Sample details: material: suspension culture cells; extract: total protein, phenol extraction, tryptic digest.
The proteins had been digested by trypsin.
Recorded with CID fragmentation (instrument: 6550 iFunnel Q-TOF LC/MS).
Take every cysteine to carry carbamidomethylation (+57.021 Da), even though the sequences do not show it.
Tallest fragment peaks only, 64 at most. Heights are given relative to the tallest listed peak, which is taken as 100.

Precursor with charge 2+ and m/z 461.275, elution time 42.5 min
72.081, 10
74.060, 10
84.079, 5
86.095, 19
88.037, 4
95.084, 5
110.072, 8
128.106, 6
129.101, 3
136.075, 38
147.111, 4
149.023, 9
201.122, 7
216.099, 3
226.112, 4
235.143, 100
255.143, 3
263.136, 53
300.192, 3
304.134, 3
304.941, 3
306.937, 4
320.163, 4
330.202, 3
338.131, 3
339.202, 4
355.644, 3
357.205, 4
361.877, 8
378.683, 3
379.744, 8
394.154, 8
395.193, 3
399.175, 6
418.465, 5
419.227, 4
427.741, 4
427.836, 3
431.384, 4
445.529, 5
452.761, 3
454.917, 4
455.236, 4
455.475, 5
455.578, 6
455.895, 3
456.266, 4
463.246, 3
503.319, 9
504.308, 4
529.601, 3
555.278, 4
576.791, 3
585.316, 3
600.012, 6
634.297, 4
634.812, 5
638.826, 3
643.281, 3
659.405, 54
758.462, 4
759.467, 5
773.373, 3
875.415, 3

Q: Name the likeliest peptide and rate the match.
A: YVGVSLVGK (0.85); alternatively another sequence or form (0.15)

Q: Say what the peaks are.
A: 72.081 immonium V | 86.095 immonium L/I | 129.101 y(1)-H2O | 136.075 immonium Y | 147.111 y(1) | 201.122 internal-SL | 235.143 a(2) | 263.136 b(2) | 300.192 internal-VSL | 320.163 b(3) | 330.202 y(7)++ | 379.744 y(8)++ | 419.227 b(4) | 452.761 precursor-NH3++ | 503.319 y(5) | 659.405 y(7) | 758.462 y(8)

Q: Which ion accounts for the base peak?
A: The peak at m/z 235.143 is a(2): the first 2 residues (YV), charge 1+, minus CO.

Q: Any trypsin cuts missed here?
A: Missed cleavages: none.

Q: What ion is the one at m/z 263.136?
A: The ion observed at m/z 263.136 is b(2). It represents the first 2 residues (YV), charge 1+.